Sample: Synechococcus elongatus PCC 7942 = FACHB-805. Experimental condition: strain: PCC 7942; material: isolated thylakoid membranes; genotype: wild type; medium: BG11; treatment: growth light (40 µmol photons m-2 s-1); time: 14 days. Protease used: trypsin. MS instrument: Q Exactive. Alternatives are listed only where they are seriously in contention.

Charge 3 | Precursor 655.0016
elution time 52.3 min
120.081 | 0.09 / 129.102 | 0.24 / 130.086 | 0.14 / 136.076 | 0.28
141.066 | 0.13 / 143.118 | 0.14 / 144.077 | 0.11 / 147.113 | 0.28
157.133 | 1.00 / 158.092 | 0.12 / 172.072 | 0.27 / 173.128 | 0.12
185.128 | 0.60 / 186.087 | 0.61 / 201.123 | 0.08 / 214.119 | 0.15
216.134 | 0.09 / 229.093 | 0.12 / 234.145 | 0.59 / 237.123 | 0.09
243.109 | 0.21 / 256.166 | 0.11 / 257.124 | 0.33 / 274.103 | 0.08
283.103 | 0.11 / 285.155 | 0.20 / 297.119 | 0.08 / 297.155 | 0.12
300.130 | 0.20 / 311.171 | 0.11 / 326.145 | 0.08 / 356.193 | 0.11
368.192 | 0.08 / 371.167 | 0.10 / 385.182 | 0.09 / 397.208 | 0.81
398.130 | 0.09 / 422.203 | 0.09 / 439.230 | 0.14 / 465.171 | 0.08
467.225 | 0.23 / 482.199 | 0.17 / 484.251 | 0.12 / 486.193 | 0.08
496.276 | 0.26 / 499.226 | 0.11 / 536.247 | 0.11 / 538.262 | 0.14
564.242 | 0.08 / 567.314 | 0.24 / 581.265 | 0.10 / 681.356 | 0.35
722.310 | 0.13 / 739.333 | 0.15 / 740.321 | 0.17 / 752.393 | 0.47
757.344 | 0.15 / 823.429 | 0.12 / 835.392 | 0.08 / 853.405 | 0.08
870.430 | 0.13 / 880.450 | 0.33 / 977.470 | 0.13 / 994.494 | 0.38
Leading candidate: ALANNADSLVNGAANAVYSK
ID confidence: firm
Modified residues: none
Chemical formula: C83H135N25O30
Theoretical neutral mass: 1961.9807 Da
Precursor mass error: +1.2 ppm
Share of listed intensity explained: 81%
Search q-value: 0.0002
Neutral mass: 1961.983 Da
Fragment assignments: y1+ = 147.113; y2+ = 234.145; y3+ = 397.208; y4+ = 496.276; y5+ = 567.314; y6+ = 681.356; y7+ = 752.393; y8+ = 823.429; y9+ = 880.450; y10+ = 994.494; b2+ = 185.128; b3+ = 256.166; b5+ = 484.251; b8+ = 757.344; b9+ = 870.430; y1-H2O+ = 129.102; y1-NH3+ = 130.086; y2-H2O+ = 216.134; y10-NH3+ = 977.470; b5-NH3+ = 467.225; b6-NH3+ = 538.262; b8-H2O+ = 739.333; b8-NH3+ = 740.321; b9-NH3+ = 853.405; a2+ = 157.133; NG-CO internal = 144.077; AN-CO internal = 158.092; NG internal = 172.072; SL-CO internal = 173.128; AN internal = 186.087; SL internal = 201.123; VN internal = 214.119; NN internal = 229.093; NGA internal = 243.109; AAN internal = 257.124; ADS internal = 274.103; NAV internal = 285.155; ANN internal = 300.130; ANAV internal = 356.193; ANNA internal = 371.167; imm(Y) = 136.076